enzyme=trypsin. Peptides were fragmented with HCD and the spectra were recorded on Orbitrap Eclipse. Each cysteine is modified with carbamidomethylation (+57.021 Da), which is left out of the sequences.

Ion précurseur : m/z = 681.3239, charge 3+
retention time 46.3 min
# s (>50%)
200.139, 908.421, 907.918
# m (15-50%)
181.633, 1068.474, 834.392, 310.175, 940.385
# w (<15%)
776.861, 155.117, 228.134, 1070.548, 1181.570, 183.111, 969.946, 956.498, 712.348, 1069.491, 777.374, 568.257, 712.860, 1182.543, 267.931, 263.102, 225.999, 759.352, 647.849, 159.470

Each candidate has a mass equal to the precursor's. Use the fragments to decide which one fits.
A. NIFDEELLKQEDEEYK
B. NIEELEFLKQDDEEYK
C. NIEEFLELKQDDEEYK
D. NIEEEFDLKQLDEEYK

A, namely NIFDEELLKQEDEEYK.

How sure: near certain, 99%
Peak assignments:
- 310.175: y2
- 568.257: y4
- 940.385: y7
- 1068.474: y8
- 1181.570: y9
- 712.348: y11++
- 776.861: y12++
- 834.392: y13++
- 907.918: y14++
- 228.134: b2
- 200.139: a2
- 263.102: internal FD
- 908.421: y14++ isotope